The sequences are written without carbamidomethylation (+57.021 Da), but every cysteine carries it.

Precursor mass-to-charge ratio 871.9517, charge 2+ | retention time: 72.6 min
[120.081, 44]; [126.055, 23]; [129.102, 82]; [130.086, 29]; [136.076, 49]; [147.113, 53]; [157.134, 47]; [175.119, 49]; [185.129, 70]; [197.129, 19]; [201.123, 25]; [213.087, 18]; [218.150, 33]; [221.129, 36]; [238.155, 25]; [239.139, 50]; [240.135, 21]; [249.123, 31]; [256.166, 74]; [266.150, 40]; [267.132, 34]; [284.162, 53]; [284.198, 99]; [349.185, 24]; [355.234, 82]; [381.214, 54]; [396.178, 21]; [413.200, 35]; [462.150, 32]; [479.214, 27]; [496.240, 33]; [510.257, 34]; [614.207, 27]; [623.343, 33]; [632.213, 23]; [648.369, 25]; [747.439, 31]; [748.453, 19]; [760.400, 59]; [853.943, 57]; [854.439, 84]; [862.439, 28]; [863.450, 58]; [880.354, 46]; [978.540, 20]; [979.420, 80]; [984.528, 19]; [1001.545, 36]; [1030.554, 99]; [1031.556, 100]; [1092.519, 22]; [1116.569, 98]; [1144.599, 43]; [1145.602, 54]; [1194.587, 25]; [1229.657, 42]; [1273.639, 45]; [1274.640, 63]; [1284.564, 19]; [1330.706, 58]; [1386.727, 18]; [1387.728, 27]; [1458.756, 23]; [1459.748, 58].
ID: (+42.01)-QLETIDQLHLEYAK
ID confidence: very weak, 35%
Lower-ranked matches: n/a
Interpreted peaks: y9 (1116.569); y1-H2O (129.102); a2 (256.166); y6 (760.400); y12 (1459.748); y11 (1330.706); y3 (381.214); y1 (147.113); b2 (284.162); Imm-Y (136.076); y10 (1229.657); b2-H2O (266.150); y8 (1001.545); b3 (413.200); y4 (510.257); b2-NH3 (267.132); y5 (623.343); b4-H2O (496.240); y2 (218.150); y1-NH3 (130.086); y2-NH3 (201.123); b3-NH3 (396.178)

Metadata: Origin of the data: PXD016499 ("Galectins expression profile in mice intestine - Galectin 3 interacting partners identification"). Organism of origin: Mus musculus. Experimental condition: strain: C57BL/6; material: jejunum enterocytes. Peptides were generated by digestion with trypsin. Frag. method: HCD.